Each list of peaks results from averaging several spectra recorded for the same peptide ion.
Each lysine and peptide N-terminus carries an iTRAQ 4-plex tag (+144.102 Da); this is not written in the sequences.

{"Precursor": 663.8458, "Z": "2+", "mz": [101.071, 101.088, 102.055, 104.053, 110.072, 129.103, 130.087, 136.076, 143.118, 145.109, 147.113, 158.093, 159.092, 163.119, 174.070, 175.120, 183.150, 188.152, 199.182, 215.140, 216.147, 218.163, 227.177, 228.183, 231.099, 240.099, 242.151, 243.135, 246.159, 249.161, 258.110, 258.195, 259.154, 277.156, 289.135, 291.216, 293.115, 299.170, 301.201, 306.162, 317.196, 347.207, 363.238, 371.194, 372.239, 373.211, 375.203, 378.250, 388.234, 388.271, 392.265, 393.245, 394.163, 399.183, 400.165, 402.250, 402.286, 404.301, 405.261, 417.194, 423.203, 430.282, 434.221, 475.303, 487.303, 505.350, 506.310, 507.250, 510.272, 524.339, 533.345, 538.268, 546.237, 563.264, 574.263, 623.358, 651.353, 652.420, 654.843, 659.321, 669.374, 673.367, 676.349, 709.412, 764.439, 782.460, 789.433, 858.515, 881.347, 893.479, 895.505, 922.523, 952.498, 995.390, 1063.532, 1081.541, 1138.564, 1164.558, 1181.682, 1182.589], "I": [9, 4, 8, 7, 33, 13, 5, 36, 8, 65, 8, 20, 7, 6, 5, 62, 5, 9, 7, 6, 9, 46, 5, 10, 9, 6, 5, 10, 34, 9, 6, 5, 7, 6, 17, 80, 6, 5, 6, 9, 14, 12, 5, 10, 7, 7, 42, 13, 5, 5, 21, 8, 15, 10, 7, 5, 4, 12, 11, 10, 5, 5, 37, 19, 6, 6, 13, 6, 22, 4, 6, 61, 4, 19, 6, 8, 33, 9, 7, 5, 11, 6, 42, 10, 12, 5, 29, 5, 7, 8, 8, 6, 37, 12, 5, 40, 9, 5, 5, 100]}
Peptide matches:
#1 TEYILEQMR (almost certain)
Mods: only the fixed ones
Matched intensity: 55%
Bonds covered: 8 of 8
Residues whose order the peaks leave open: none
Labelled peaks:
145.109 whole tag
175.120 y1
538.268 b3
218.163 a1
375.203 b2
676.349 y5
1081.541 y8
434.221 y3
952.498 y7
136.076 immonium Y
246.159 b1
651.353 b4
789.433 y6
510.272 a3
158.093 y1-NH3
563.264 y4
289.135 y2-NH3
764.439 b5
347.207 a2
371.194 internal LEQ
243.135 internal LE
417.194 y3-NH3
101.071 immonium Q
306.162 y2
249.161 internal YI-CO
893.479 b6
623.358 a4
102.055 immonium E
654.843 p-H2O++
104.053 immonium M
199.182 internal IL-CO
293.115 internal EY
240.099 internal EQ-H2O
277.156 internal YI
215.140 internal LE-CO
258.110 internal EQ
227.177 internal IL
659.321 y5-NH3
1063.532 y8-H2O
546.237 y4-NH3

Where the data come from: This sample is of Plasmodium falciparum origin. Frag. method: HCD.